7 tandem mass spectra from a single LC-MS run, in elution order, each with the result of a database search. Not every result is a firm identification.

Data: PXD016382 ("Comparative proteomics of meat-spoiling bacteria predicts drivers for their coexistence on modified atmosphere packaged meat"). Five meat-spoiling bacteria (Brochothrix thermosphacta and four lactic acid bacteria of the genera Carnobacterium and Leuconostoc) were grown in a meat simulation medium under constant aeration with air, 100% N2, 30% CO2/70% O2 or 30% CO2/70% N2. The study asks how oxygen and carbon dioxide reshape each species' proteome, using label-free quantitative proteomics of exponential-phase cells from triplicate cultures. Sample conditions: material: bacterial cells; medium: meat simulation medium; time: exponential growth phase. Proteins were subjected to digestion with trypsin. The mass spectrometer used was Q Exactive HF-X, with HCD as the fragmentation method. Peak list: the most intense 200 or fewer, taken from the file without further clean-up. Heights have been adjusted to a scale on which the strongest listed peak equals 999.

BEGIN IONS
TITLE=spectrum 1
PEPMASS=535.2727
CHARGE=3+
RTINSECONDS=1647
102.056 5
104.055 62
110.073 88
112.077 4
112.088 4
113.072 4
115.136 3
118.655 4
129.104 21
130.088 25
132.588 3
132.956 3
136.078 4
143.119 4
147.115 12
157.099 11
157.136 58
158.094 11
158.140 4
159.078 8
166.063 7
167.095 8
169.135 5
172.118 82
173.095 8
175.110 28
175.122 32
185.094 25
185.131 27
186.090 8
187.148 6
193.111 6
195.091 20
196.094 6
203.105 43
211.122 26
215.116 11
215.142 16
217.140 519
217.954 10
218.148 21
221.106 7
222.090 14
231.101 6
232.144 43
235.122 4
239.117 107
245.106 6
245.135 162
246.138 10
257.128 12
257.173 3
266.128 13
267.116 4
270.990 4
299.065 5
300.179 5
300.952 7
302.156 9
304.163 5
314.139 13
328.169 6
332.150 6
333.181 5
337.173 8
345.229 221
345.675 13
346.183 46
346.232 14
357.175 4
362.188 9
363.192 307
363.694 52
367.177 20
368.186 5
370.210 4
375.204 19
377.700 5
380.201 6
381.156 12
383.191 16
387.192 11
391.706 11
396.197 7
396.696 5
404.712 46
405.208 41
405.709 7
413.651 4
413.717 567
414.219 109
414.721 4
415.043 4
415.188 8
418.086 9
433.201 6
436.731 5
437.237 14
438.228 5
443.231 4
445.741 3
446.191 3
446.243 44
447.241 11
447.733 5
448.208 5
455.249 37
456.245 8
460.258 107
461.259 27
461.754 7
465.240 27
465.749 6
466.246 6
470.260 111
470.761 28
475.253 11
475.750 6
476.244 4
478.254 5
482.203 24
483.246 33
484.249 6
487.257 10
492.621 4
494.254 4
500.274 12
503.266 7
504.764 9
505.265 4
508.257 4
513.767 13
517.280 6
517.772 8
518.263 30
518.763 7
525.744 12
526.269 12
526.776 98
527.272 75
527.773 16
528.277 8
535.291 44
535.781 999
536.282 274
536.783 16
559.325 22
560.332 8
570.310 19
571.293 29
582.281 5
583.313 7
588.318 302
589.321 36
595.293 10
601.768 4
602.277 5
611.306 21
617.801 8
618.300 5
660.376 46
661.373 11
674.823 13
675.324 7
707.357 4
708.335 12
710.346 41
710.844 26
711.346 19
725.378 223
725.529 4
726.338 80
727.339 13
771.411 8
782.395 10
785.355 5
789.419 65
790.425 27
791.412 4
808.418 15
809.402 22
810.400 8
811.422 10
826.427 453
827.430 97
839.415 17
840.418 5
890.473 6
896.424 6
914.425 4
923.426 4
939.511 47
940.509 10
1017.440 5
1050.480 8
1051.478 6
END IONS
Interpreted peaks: 110.073 (immonium H), 157.136 (a2), 710.346 (y13++), 185.131 (b2), 710.844 (y13++ M+1), 130.088 (y1-NH3), 218.148 (y2), 129.104 (y1-H2O), 711.346 (y13++ M+2), 437.237 (b9-NH3++), 674.823 (y12++), 147.115 (y1), 525.744 (y9++), 617.801 (y11++), 1050.480 (y9), 167.095 (y3++), 675.324 (y12++ M+1), 1051.478 (y9 M+1), 102.056 (immonium E), 582.281 (y10++), 785.355 (y7), 618.300 (y11++ M+1), 448.208 (y4), 333.181 (y3), 158.140 (a2 M+1), 370.210 (b4)
Top candidate: ALANAIHQAHEDDAK
Match probability: 25%
Precursor neutral mass: 1602.796 Da

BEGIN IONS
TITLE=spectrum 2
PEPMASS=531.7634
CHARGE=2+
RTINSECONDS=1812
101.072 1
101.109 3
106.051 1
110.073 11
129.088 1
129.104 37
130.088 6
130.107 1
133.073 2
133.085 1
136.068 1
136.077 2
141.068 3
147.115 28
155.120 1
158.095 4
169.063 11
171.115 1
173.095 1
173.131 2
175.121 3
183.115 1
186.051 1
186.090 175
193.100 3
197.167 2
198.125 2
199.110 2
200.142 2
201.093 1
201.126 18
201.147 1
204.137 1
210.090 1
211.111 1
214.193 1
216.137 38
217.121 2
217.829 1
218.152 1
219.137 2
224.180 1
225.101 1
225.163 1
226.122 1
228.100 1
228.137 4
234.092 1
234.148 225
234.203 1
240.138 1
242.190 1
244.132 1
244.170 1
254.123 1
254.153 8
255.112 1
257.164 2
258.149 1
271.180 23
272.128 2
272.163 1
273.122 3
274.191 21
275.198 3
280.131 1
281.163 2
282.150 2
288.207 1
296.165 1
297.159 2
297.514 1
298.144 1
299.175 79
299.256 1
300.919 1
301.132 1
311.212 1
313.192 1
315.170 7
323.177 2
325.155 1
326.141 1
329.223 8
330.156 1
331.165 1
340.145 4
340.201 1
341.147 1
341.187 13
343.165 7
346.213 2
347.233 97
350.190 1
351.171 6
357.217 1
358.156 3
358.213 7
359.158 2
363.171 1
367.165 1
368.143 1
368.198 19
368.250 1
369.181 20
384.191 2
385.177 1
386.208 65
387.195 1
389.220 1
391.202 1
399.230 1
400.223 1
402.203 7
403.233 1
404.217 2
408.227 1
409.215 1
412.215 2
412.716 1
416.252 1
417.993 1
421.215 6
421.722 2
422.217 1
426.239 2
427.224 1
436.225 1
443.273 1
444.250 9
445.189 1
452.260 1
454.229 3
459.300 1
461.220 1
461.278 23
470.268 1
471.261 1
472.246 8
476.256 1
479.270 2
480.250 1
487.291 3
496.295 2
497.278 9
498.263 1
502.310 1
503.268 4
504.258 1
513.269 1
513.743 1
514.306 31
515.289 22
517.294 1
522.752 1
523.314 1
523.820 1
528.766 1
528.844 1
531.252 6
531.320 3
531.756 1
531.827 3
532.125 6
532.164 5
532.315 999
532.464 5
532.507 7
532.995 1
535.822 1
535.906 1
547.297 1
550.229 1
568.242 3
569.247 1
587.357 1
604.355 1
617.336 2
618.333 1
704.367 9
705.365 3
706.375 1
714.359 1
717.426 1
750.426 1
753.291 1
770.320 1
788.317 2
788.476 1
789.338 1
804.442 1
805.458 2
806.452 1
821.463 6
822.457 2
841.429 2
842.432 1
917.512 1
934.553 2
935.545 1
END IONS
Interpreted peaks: 274.191 (y2), 110.073 (immonium H), 704.367 (y6), 421.215 (y7++), 158.095 (y1-NH3), 340.145 (b3-H2O), 358.156 (b3), 705.365 (y6 M+1), 193.100 (a2), 175.121 (y1), 617.336 (y5), 412.215 (y7-H2O++), 841.429 (y7), 136.077 (immonium Y), 257.164 (y2-NH3), 389.220 (y3), 341.147 (b3-H2O M+1), 445.189 (b4), 842.432 (y7 M+1), 412.716 (y7-H2O++ M+1), 770.320 (b7-H2O), 618.333 (y5 M+1), 706.375 (y6 M+2), 522.752 (p-NH3++)
Top candidate: GYHSLDDVR as its M+1 isotope
Match probability: 75%
Precursor neutral mass: 1061.512 Da (M+1 peak)

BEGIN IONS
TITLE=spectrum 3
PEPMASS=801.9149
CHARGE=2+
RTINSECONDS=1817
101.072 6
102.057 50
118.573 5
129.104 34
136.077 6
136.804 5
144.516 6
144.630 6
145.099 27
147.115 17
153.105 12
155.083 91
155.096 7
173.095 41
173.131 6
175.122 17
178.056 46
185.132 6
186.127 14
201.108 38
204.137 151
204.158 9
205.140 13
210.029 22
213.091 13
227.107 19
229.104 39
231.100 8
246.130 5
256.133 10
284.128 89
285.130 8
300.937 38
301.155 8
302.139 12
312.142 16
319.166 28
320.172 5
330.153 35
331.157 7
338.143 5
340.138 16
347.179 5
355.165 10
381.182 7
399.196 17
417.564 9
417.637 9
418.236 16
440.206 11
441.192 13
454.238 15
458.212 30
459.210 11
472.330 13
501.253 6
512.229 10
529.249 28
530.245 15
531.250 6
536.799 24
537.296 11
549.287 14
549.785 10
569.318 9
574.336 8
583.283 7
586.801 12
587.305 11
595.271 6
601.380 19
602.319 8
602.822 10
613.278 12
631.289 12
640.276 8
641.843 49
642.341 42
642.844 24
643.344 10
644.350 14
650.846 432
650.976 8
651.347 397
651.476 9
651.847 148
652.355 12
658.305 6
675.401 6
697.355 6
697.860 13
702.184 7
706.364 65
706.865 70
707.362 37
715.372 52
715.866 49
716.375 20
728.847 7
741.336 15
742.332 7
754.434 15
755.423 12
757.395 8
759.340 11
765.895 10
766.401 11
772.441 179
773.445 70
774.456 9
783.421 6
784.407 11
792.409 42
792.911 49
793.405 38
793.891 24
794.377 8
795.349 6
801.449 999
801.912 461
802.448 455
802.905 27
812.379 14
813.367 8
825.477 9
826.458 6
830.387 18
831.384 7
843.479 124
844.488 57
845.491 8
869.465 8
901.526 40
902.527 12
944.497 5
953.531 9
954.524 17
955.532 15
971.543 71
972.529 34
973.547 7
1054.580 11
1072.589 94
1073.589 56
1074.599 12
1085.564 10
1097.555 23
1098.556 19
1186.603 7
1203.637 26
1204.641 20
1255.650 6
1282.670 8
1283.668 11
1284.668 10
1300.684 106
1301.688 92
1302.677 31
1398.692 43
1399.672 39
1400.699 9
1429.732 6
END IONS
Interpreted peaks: 650.846 (y12++), 651.347 (y12++ M+1), 772.441 (y7), 204.137 (y2), 651.847 (y12++ M+2), 843.479 (y8), 1300.684 (y12), 1072.589 (y10), 1301.688 (y12 M+1), 155.083 (b2-H2O), 284.128 (b3-H2O), 971.543 (y9), 706.865 (y13-NH3++), 773.445 (y7 M+1), 706.364 (y13-H2O++), 844.488 (y8 M+1), 1073.589 (y10 M+1), 715.372 (y13++), 102.057 (immonium E), 641.843 (y12-H2O++), 792.911 (p-H2O++ M+1), 1398.692 (b13), 642.341 (y12-H2O++ M+1), 792.409 (p-H2O++), 173.095 (b2), 229.104 (internal-PM), 201.108 (internal-PM-CO), 707.362 (y13-NH3++ M+1), 330.153 (internal-PMT), 129.104 (y1-H2O), 458.212 (internal-PMTQ), 319.166 (y3), 529.249 (internal-PMTQA), 145.099 (a2), 1203.637 (y11), 642.844 (y12-H2O++ M+2), 536.799 (y10++), 1204.641 (y11 M+1), 227.107 (internal-EP), 830.387 (b8), 399.196 (b4), 954.524 (y9-NH3), 147.115 (y1), 312.142 (internal-PMT-H2O), 418.236 (y4), 955.532 (y9-NH3 M+1), 741.336 (b7-H2O), 754.434 (y7-H2O), 186.127 (y2-H2O), 812.379 (b8-H2O), 205.140 (y2 M+1), 213.091 (internal-TE-H2O), 613.278 (b6-H2O), 1074.599 (y10 M+2), 755.423 (y7-NH3), 631.289 (b6), 302.139 (b3), 766.401 (y14++ M+1), 537.296 (y10++ M+1), 1054.580 (y10-H2O), 759.340 (b7), 1283.668 (b12), 765.895 (y14++), 512.229 (b5-H2O), 643.344 (y12-H2O++ M+3), 1284.668 (b12 M+1), 602.822 (y11++ M+1), 825.477 (y8-H2O), 953.531 (y9-H2O), 813.367 (b8-NH3), 602.319 (y11++), 1282.670 (y12-H2O), 574.336 (y5), 845.491 (y8 M+2), 231.100 (internal-TE), 285.130 (b3-H2O M+1), 301.155 (y3-H2O), 1186.603 (y11-NH3), 381.182 (b4-H2O), 831.384 (b8 M+1), 331.157 (internal-PMT M+1), 1429.732 (y13), 826.458 (y8-NH3), 101.072 (immonium Q), 320.172 (y3 M+1)
Top candidate: ATEPMTQAPTRVDGK as its M+1 isotope
Match probability: 99%
Modifications: none
Calculated monoisotopic mass: 1600.7879 Da
Matched intensity: 55%
Precursor neutral mass: 1601.815 Da (M+1 peak)

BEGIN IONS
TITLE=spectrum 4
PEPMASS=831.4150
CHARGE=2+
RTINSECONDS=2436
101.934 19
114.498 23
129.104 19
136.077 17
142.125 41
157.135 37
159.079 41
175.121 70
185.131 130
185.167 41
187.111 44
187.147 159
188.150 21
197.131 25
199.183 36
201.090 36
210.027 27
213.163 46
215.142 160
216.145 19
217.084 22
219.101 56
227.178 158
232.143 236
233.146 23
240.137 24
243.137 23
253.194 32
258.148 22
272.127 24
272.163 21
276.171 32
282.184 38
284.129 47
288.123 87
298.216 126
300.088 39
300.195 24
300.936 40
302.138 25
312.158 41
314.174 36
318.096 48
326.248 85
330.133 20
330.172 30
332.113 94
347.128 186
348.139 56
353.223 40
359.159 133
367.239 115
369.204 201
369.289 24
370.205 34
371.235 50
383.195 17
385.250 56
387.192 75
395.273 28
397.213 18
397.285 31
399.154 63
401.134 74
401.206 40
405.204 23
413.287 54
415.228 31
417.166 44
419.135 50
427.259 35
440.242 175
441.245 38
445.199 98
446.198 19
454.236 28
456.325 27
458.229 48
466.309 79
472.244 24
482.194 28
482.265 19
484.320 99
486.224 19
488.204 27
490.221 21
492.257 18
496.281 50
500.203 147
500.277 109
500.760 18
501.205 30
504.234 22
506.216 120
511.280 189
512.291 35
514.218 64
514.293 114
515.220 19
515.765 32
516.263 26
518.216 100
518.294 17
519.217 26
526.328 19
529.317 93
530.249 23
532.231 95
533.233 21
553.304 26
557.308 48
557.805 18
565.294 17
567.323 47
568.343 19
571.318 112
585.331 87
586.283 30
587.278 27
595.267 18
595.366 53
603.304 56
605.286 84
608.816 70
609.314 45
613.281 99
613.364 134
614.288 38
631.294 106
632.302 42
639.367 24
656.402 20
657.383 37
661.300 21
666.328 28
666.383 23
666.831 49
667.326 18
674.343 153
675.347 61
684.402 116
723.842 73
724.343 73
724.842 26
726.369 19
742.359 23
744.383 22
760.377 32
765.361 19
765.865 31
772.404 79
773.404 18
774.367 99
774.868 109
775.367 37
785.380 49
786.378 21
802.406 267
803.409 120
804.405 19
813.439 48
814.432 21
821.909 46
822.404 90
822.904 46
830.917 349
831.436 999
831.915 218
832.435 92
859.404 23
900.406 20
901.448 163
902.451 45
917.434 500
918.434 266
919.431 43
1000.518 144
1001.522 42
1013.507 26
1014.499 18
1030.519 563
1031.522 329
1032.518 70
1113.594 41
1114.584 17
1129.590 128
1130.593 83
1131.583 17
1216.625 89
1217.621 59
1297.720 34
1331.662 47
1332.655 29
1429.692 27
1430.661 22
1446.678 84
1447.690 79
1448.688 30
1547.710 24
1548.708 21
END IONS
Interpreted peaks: 1030.519 (y9), 917.434 (y8), 1031.522 (y9 M+1), 802.406 (y7), 918.434 (y8 M+1), 232.143 (y2), 369.204 (y3), 511.280 (y5), 440.242 (y4), 215.142 (b2), 187.147 (a2), 674.343 (y6), 1129.590 (y10), 803.409 (y7 M+1), 774.868 (y14++ M+1), 774.367 (y14++), 445.199 (b4), 532.231 (b5), 332.113 (internal-TDD), 822.404 (p-NH3++), 1216.625 (y11), 1446.678 (y13), 1130.593 (y10 M+1), 1447.690 (y13 M+1), 723.842 (y13++), 724.343 (y13++ M+1), 1032.518 (y9 M+2), 608.816 (y11++), 175.121 (y1), 514.218 (b5-H2O), 675.347 (y6 M+1), 1217.621 (y11 M+1), 785.380 (y7-NH3), 666.831 (y12++ M+1), 318.096 (internal-DDS), 284.129 (internal-DSV-H2O), 1331.662 (y12), 213.163 (internal-VI), 822.904 (p-NH3++ M+1), 821.909 (p-H2O++), 609.314 (y11++ M+1), 417.166 (internal-DDSV), 187.111 (internal-SV), 919.431 (y8 M+2), 312.158 (b3-H2O), 185.167 (internal-VI-CO), 300.088 (internal-DDS-H2O), 441.245 (y4 M+1), 282.184 (internal-SVI-H2O), 775.367 (y14++ M+2), 370.205 (y3 M+1), 515.765 (y9++), 765.865 (y14-H2O++ M+1), 1448.688 (y13 M+2), 330.172 (b3), 1332.655 (y12 M+1), 666.328 (y12++), 724.842 (y13++ M+2), 516.263 (y9++ M+1), 302.138 (internal-DSV), 197.131 (b2-H2O), 300.195 (internal-SVI), 233.146 (y2 M+1), 504.234 (a5), 217.084 (internal-TD), 744.383 (b7), 533.233 (b5 M+1), 188.150 (a2 M+1), 786.378 (y7-NH3 M+1), 900.406 (y8-NH3), 515.220 (b5-H2O M+1), 446.198 (b4 M+1), 726.369 (b7-H2O), 765.361 (y14-H2O++), 216.145 (b2 M+1), 667.326 (y12++ M+2), 136.077 (immonium Y), 565.294 (y10++)
Top candidate: ITDDSVIDQYAAHGR as its M+1 isotope
Match probability: 99%
Modifications: none
Calculated monoisotopic mass: 1659.7853 Da
Matched intensity: 46%
Precursor neutral mass: 1660.815 Da (M+1 peak)

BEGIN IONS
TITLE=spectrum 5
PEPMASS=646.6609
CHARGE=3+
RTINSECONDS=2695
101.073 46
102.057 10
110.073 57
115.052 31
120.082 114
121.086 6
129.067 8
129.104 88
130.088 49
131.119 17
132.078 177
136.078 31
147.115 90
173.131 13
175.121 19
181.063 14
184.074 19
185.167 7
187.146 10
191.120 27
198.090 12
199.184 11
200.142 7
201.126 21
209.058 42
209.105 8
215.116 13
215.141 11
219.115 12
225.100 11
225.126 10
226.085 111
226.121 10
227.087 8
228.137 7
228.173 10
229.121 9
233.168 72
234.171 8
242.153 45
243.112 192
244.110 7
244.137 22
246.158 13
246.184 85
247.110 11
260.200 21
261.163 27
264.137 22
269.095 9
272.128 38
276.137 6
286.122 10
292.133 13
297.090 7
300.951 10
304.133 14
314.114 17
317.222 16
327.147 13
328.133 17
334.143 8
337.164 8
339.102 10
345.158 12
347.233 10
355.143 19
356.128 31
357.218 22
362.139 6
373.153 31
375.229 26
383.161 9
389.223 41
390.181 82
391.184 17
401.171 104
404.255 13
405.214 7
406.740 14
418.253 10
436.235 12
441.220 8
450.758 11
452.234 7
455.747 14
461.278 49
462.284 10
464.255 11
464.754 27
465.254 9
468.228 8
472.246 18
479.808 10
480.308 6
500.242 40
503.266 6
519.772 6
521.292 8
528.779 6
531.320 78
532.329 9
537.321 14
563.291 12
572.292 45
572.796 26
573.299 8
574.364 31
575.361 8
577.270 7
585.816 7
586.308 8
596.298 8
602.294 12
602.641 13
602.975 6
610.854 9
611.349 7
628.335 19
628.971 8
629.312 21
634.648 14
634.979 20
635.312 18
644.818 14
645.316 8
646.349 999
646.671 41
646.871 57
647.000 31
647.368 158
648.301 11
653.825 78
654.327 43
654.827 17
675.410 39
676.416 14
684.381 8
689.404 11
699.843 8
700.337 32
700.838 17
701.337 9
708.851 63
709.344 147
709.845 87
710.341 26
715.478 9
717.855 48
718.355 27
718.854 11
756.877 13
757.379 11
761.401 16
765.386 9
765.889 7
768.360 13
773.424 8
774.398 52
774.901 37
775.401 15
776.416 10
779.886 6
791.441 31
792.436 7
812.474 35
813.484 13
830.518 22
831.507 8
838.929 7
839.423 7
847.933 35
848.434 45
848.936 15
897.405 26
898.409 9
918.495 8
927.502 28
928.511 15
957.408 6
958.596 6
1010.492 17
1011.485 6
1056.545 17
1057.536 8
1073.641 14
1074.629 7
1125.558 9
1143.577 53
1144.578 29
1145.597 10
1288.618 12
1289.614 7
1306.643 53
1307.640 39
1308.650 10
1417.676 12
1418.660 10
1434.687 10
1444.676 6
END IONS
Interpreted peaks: 243.112 (b2), 709.344 (y13-NH3++), 120.082 (immonium F), 226.085 (b2-NH3), 147.115 (y1), 129.104 (y1-H2O), 709.845 (y13-NH3++ M+1), 390.181 (b3), 653.825 (y12++), 233.168 (internal-FI-CO), 708.851 (y13-H2O++), 110.073 (immonium H), 1143.577 (y11), 1306.643 (y12), 774.398 (y14++), 130.088 (y1-NH3), 461.278 (y5), 717.855 (y13++), 101.073 (immonium Q), 848.434 (y15++ M+1), 242.153 (internal-IQ), 572.292 (y11++), 654.327 (y12++ M+1), 389.223 (internal-QFI), 675.410 (y7), 1307.640 (y12 M+1), 774.901 (y14++ M+1), 812.474 (y8), 847.933 (y15++), 136.078 (immonium Y), 373.153 (b3-NH3), 574.364 (y6), 1144.578 (y11 M+1), 927.502 (y9), 261.163 (internal-FI), 464.754 (y9++ M+1), 718.355 (y13++ M+1), 710.341 (y13-NH3++ M+2), 572.796 (y11++ M+1), 264.137 (internal-QY-CO), 260.200 (y2), 391.184 (b3 M+1), 654.827 (y12++ M+2), 1056.545 (y10), 317.222 (y3), 775.401 (y14++ M+2), 848.936 (y15++ M+2), 928.511 (y9 M+1), 676.416 (y7 M+1), 406.740 (y8++), 644.818 (y12-H2O++), 404.255 (y4), 292.133 (internal-QY), 813.484 (y8 M+1), 215.116 (a2), 1417.676 (y13-NH3), 563.291 (y11-H2O++), 464.255 (y9++), 718.854 (y13++ M+2), 225.100 (b2-H2O), 215.141 (internal-TI), 187.146 (internal-TI-CO), 462.284 (y5 M+1), 102.057 (immonium E), 1308.650 (y12 M+2), 465.254 (y9++ M+2), 765.386 (y14-H2O++), 1125.558 (y11-H2O), 234.171 (internal-FI-CO M+1), 573.299 (y11++ M+2), 645.316 (y12-H2O++ M+1), 227.087 (b2-NH3 M+1), 839.423 (y15-H2O++ M+1), 838.929 (y15-H2O++), 765.889 (y14-H2O++ M+1), 519.772 (y10-H2O++), 528.779 (y10++), 121.086 (immonium F M+1), 276.137 (internal-QF), 503.266 (b4)
Top candidate: NQFIQYSEDHTIGSGLK as its M+1 isotope
Match probability: 99%
Modifications: none
Calculated monoisotopic mass: 1935.9327 Da
Matched intensity: 46%
Precursor neutral mass: 1936.961 Da (M+1 peak)

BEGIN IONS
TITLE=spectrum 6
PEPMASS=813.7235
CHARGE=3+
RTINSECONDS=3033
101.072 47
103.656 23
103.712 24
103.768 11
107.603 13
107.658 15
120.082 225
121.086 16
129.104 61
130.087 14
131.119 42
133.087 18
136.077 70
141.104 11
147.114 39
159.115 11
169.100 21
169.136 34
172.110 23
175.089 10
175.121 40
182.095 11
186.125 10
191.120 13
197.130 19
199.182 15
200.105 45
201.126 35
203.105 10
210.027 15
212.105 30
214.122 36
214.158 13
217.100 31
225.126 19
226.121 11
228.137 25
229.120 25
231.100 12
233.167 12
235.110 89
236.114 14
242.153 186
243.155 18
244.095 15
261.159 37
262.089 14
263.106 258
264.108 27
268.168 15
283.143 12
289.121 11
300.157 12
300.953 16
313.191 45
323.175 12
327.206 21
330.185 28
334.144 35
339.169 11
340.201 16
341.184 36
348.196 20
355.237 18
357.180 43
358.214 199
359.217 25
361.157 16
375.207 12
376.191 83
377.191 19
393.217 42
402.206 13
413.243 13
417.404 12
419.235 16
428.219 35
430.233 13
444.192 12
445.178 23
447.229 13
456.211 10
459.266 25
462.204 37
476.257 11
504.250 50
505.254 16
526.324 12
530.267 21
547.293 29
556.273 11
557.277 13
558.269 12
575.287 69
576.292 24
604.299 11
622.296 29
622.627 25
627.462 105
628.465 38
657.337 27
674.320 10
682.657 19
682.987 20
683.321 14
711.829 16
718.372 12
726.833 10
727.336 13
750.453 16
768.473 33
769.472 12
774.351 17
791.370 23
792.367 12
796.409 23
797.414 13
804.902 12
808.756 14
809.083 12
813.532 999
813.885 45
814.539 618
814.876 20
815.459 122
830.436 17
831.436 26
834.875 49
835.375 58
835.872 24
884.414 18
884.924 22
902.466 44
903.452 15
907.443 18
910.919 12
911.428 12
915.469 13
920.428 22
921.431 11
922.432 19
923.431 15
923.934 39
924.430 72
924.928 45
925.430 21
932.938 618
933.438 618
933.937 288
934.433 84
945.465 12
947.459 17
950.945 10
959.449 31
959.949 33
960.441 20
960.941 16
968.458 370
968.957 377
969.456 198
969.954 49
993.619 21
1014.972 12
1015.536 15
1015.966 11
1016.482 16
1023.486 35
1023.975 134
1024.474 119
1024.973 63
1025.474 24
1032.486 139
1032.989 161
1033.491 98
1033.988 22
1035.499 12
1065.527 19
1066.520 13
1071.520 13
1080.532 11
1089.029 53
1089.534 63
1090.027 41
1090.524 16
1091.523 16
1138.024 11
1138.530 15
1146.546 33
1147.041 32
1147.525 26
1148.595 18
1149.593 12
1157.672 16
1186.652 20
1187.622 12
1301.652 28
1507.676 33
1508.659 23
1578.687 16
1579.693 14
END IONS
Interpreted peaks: 932.938 (y15++), 933.438 (y15++ M+1), 968.957 (y16++ M+1), 968.458 (y16++), 933.937 (y15++ M+2), 263.106 (b2), 120.082 (immonium F), 358.214 (y3), 969.456 (y16++ M+2), 242.153 (internal-IQ), 1032.989 (y17++ M+1), 1032.486 (y17++), 1023.975 (y17-NH3++), 1024.474 (y17-NH3++ M+1), 1033.491 (y17++ M+2), 235.110 (a2), 934.433 (y15++ M+3), 376.191 (b3), 924.430 (y15-NH3++), 575.287 (b5), 1024.973 (y17-NH3++ M+2), 1089.534 (y18++ M+1), 129.104 (y1-H2O), 835.375 (y13++ M+1), 1089.029 (y18++), 504.250 (b4), 834.875 (y13++), 969.954 (y16++ M+3), 101.072 (immonium Q), 313.191 (internal-IQA), 924.928 (y15-NH3++ M+1), 200.105 (internal-QA), 357.180 (internal-DIQ), 1090.027 (y18++ M+2), 923.934 (y15-H2O++), 147.114 (y1), 261.159 (y2), 341.184 (y3-NH3), 1023.486 (y17-H2O++), 201.126 (internal-DI-CO), 428.219 (internal-DIQA), 169.136 (internal-PV-CO), 959.949 (y16-H2O++ M+1), 1146.546 (y19++), 1147.041 (y19++ M+1), 959.449 (y16-H2O++), 212.105 (internal-PN), 547.293 (a5), 264.108 (b2 M+1), 459.266 (y4), 229.120 (internal-DI), 359.217 (y3 M+1), 835.872 (y13++ M+2), 576.292 (b5 M+1), 1025.474 (y17-NH3++ M+3), 791.370 (y6), 172.110 (internal-QA-CO), 1033.988 (y17++ M+3), 920.428 (y7), 925.430 (y15-NH3++ M+2), 169.100 (internal-AP), 348.196 (a3), 197.130 (internal-PV), 377.191 (b3 M+1), 884.414 (y14++), 243.155 (internal-IQ M+1), 774.351 (y6-NH3), 121.086 (immonium F M+1), 1090.524 (y18++ M+3), 505.254 (b4 M+1), 340.201 (y3-H2O), 1138.530 (b19-H2O++ M+1), 268.168 (internal-APV), 130.087 (y1-NH3), 236.114 (a2 M+1), 214.158 (internal-IQ-CO), 557.277 (b5-H2O), 727.336 (y11++ M+1), 792.367 (y6 M+1), 1138.024 (b19-H2O++), 141.104 (internal-AP-CO), 556.273 (y5-NH3), 476.257 (a4), 921.431 (y7 M+1), 726.833 (y11++), 674.320 (internal-PVSEFN)
Top candidate: FDIQAPVSEFNRDEW(+31.99)NTPNK
Match probability: 85%
Modifications: dioxidation on W15
Calculated monoisotopic mass: 2438.1139 Da
Matched intensity: 62%
Precursor neutral mass: 2438.149 Da

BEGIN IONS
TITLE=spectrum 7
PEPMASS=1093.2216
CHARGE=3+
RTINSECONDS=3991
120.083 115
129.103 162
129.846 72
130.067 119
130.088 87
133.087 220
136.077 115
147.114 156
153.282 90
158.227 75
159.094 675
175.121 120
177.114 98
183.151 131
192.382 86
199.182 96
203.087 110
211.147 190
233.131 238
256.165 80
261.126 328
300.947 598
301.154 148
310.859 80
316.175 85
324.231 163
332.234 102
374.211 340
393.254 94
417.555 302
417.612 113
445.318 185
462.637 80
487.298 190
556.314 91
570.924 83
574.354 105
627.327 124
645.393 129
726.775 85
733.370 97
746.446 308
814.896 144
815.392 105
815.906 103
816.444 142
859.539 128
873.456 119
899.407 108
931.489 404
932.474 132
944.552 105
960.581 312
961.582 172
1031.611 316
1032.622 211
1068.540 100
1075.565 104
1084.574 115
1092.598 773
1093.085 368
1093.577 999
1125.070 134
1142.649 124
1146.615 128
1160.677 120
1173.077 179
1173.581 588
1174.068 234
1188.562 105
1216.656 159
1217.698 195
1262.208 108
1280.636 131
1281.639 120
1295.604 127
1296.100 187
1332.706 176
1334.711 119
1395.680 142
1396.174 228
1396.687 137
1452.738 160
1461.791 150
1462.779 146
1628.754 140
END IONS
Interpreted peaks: 159.094 (immonium W), 1173.581 (y20++ M+1), 931.489 (b8), 374.211 (b3), 261.126 (b2), 1031.611 (y10), 960.581 (y9), 746.446 (y7), 233.131 (a2), 1032.622 (y10 M+1), 1217.698 (y11), 487.298 (b4), 211.147 (internal-PI), 445.318 (y4), 1173.077 (y20++), 1332.706 (y12), 961.582 (y9 M+1), 324.231 (internal-PII), 129.103 (y1-H2O), 147.114 (y1), 1461.791 (y13), 816.444 (b7), 1628.754 (b14), 183.151 (internal-PI-CO), 645.393 (y6), 859.539 (y8), 136.077 (immonium Y), 574.354 (y5), 332.234 (y3), 556.314 (b5-H2O), 130.088 (y1-NH3)
Top candidate: YPIISIEDPIDENEWEDWATITAELGKK as its M+2 isotope
Match probability: 60%
Competing matches: YPIISIEDPIDEN(+0.98)EWEDWATITAELGKK as its M+1 isotope (confidence 35%)
Precursor neutral mass: 3276.643 Da (M+2 peak)